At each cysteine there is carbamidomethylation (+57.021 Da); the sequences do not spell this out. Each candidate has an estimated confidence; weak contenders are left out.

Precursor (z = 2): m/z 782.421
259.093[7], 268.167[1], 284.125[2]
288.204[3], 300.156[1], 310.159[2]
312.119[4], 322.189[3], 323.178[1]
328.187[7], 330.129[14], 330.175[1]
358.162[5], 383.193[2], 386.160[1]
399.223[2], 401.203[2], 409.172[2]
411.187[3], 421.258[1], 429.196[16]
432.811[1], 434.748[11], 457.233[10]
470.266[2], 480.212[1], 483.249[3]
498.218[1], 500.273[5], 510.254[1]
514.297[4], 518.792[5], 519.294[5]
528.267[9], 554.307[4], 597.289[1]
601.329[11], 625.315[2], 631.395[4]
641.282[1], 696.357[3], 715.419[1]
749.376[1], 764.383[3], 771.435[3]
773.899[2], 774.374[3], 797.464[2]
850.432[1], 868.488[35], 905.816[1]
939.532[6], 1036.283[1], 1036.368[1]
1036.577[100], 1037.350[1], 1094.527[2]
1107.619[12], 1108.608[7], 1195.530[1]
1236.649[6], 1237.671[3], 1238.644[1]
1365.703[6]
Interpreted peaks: nothing assigned
Proposed peptide: none found
Precursor neutral mass: 1562.827 Da

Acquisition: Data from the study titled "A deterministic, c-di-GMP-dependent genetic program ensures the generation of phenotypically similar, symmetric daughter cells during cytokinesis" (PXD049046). This sample is of Myxococcus xanthus origin. Experimental condition: material: cells; treatment: biotin 100 µM and cephalexin 35 µg/ml; time: 4 h; medium: 1% CTT liquid medium; extract: streptavidin enrichment of biotinylated proteins, on-bead tryptic digest. Protein digestion was performed with trypsin. The measurements used Orbitrap Exploris 480 as the mass spectrometer and HCD for fragmentation.